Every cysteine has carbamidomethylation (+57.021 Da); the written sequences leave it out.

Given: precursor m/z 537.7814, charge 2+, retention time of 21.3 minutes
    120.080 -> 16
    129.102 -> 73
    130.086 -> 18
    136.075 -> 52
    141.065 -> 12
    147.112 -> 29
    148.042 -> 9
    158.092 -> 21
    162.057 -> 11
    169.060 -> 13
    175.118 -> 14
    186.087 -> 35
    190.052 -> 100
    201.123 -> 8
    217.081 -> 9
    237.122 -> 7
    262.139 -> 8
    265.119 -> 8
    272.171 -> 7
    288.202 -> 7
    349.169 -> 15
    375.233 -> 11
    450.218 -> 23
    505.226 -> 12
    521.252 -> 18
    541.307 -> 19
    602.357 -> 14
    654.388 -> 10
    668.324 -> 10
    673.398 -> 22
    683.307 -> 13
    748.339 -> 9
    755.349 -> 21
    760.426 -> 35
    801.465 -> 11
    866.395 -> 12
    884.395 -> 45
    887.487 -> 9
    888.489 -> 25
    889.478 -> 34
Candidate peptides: {"ANESANISLR": "99%"}
Modifications: none; Calculated monoisotopic mass: 1073.5465 Da; Mass error: +1.6 ppm; Explained intensity: 25%; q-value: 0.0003; Protein: Exocyst complex component 1 (sec-3, Q20678); Residues: 444-453; Species: Caenorhabditis elegans; Measured neutral mass: 1073.548 Da
Assigned peaks:
    120.080 -> 16 = unassigned
    129.102 -> 73 = unassigned
    130.086 -> 18 = unassigned
    136.075 -> 52 = unassigned
    141.065 -> 12 = unassigned
    147.112 -> 29 = unassigned
    148.042 -> 9 = unassigned
    158.092 -> 21 = a2
    162.057 -> 11 = unassigned
    169.060 -> 13 = b2-NH3
    175.118 -> 14 = y1
    186.087 -> 35 = b2
    190.052 -> 100 = unassigned
    201.123 -> 8 = unassigned
    217.081 -> 9 = unassigned
    237.122 -> 7 = unassigned
    262.139 -> 8 = unassigned
    265.119 -> 8 = unassigned
    272.171 -> 7 = unassigned
    288.202 -> 7 = y2
    349.169 -> 15 = unassigned
    375.233 -> 11 = y3
    450.218 -> 23 = unassigned
    505.226 -> 12 = unassigned
    521.252 -> 18 = unassigned
    541.307 -> 19 = unassigned
    602.357 -> 14 = y5
    654.388 -> 10 = unassigned
    668.324 -> 10 = unassigned
    673.398 -> 22 = y6
    683.307 -> 13 = unassigned
    748.339 -> 9 = unassigned
    755.349 -> 21 = unassigned
    760.426 -> 35 = y7
    801.465 -> 11 = unassigned
    866.395 -> 12 = unassigned
    884.395 -> 45 = unassigned
    887.487 -> 9 = unassigned
    888.489 -> 25 = unassigned
    889.478 -> 34 = y8

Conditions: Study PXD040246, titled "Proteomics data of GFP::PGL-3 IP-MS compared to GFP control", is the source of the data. The material is from Caenorhabditis elegans. Conditions of this sample: material: embryos; treatment: heat stress (26 °C); extract: GFP-Trap immunoprecipitation. The enzyme used for digestion was trypsin. Setup: Orbitrap Exploris 480, HCD.